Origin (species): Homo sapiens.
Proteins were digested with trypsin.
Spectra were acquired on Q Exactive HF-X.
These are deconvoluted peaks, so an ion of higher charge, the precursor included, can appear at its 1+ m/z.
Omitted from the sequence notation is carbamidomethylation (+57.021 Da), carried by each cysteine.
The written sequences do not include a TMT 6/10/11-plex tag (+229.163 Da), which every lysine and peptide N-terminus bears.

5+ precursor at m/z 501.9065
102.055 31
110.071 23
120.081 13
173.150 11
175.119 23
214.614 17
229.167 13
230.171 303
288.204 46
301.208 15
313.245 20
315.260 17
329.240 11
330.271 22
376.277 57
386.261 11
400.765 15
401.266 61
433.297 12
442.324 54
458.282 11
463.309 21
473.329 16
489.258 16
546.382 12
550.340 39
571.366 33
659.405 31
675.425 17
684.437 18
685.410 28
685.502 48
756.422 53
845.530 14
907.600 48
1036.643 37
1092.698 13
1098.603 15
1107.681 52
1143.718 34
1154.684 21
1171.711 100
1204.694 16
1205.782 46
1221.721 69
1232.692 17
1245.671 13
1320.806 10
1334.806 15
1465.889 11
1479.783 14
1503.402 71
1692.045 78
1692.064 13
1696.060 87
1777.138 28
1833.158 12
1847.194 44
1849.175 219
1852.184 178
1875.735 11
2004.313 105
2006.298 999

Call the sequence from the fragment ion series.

Precursor (5+) at m/z 501.9065: neutral mass 2504.496 Da.

We read the y series from the C-terminus, starting from water plus a proton (19.018):
y1 376.277: +357.259 = K(+229.16)
y2 463.309: +87.032 = S
y3 550.340: +87.031 = S
y4 907.600: +357.260 = K(+229.16)
y5 1036.643: +129.043 = E
y6 1107.681: +71.038 = A
y7 1221.721: +114.040 = N
y8 1334.806: +113.085 = L/I
y9 1692.064: +357.258 = K(+229.16)
Remainder from the last y ion to MH+: 813.44 = a gap (residues unknown)

b series read N-terminus first; origin at a proton (1.007):
b2 442.324: +441.317 = possibly L/I + V, after taking off the terminal +229.16 (order not shown)
b3 571.366: +129.042 = E
b4 685.410: +114.044 = N
b6 1171.711: +486.301 = possibly E + K(+229.16) (order not shown)

b 685.410 plus y 1692.064 differs from the neutral mass plus two protons by 129.04 = E

Result: [441.317]ENEKLNAEKSSK, incomplete where a mass is shown. L stands for leucine or isoleucine, which have the same mass.

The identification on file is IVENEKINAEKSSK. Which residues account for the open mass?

441.317 Da is (tmt)-IV, whose residues add up to 441.315.
The peptide's calculated mass is 2504.499 Da.

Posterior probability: 99%
Ions assigned:
imm E 102.055
tag ion 230.171
a1 315.260
y1 376.277
b2 442.324
y2 463.309
y3 550.340
b3 571.366
b4 685.410
y4 907.600
y5 1036.643
y6 1107.681
a6 1143.718
b6-NH3 1154.684
b6 1171.711
y7-NH3 1204.694
y7 1221.721
y8 1334.806
y9 1692.064